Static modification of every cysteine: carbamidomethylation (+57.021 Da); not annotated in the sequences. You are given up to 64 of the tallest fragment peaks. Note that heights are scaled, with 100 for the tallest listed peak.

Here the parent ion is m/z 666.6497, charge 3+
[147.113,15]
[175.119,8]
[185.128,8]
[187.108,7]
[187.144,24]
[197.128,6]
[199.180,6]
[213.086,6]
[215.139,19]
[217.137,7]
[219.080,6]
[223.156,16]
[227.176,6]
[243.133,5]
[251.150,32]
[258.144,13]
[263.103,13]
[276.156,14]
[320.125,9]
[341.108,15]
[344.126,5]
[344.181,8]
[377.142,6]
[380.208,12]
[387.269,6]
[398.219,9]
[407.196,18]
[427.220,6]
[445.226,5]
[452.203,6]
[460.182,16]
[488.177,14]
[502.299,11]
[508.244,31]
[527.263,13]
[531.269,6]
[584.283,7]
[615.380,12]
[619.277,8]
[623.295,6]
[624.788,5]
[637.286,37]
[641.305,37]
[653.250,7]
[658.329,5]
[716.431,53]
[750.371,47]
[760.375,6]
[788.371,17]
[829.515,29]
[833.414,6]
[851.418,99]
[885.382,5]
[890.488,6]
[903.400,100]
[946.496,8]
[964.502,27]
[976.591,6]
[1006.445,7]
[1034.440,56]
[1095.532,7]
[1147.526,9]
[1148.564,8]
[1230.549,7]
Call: HLFEGGFDMLTLETMEK, 99%
Elemental formula: C89H136N20O28S2; Calculated monoisotopic mass: 1996.9274 Da; Precursor mass error: -0.1 ppm; Explained intensity: 73%; Bonds covered: 15 of 16; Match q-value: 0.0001; Source protein: Troponin T (PSYICH_LOCUS3557, A0A9P0CL13); Position in protein: 261-277; Organism: Psylliodes chrysocephalus
Ion assignments: 147.113 (y1), 187.144 (int(LT-CO)), 197.128 (int(LT-H2O)), 215.139 (int(LT)), 223.156 (a2), 243.133 (int(LE)), 251.150 (b2), 258.144 (y2-H2O), 263.103 (int(FD)), 276.156 (y2), 320.125 (int(GFD)), 344.181 (int(TLE)), 380.208 (b3-H2O), 398.219 (b3), 407.196 (y3), 445.226 (int(TLET)), 452.203 (b8^2), 508.244 (y4), 527.263 (b4), 584.283 (b5), 619.277 (y5-H2O), 623.295 (b6-H2O), 624.788 (b11^2), 637.286 (y5), 641.305 (b6), 750.371 (y6), 760.375 (a7), 788.371 (b7), 833.414 (y7-H2O), 851.418 (y7), 885.382 (b8-H2O), 903.400 (b8), 946.496 (y8-H2O), 964.502 (y8), 1006.445 (a9), 1034.440 (b9), 1147.526 (b10)

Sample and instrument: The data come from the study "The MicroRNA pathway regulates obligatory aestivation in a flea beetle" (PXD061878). Material from Psylliodes chrysocephalus was analysed. Experimental condition: material: whole body, adult females (pool of 4). The proteins were cleaved with trypsin. MS instrument: Q Exactive | fragmentation: HCD.